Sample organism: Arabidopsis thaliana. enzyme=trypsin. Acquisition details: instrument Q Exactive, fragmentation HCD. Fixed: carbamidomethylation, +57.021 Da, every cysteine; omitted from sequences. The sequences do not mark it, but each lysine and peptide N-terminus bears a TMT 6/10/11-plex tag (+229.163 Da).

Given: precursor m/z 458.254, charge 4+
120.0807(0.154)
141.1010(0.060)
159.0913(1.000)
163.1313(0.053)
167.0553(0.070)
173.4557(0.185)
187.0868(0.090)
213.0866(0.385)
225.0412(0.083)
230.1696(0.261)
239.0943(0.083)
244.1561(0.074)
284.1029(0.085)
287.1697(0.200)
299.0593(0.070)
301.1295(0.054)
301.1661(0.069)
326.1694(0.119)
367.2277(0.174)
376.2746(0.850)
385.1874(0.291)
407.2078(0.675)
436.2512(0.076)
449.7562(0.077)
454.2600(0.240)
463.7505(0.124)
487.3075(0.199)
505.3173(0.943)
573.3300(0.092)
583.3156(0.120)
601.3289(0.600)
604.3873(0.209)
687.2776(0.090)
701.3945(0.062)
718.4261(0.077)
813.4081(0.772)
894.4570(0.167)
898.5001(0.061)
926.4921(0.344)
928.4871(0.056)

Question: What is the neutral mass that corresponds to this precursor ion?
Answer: Neutral mass: 1828.987 Da; formula: (m/z − 1.00728) × 4.

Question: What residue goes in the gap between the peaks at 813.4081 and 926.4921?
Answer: Observed difference: 113.0840. Matching residue: leucine or isoleucine (L/I). Residue mass: 113.0841.

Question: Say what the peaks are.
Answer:
376.2746	y1
505.3173	y2
604.3873	y3
718.4261	y4
367.2277	b1
454.2600	b2
601.3289	b3
301.1661	b3²⁺
813.4081	b5
407.2078	b5²⁺
926.4921	b6
463.7505	b6²⁺
487.3075	y2-H2O
244.1561	y2-H2O²⁺
436.2512	b2-H2O
583.3156	b3-H2O
573.3300	a3
898.5001	a6
213.0866	int PD
301.1295	int WN
326.1694	int PDL
120.0807	imm F
159.0913	imm W
230.1696	whole tag

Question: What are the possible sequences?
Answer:
#1 HSFPDLWNVEK (0.99)

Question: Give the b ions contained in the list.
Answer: b1, b2, b3, b5 and b6.

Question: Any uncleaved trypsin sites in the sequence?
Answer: Zero missed sites.

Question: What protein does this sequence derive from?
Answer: Protoporphyrinogen oxidase 2, chloroplastic/mitochondrial (PPOX2, Q8S9J1), residues 192 to 202 (other genes whose proteins hold it: 3).

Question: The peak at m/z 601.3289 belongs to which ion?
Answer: m/z 601.3289 is identified as b3, representing the first 3 residues (HSF), charge 1+.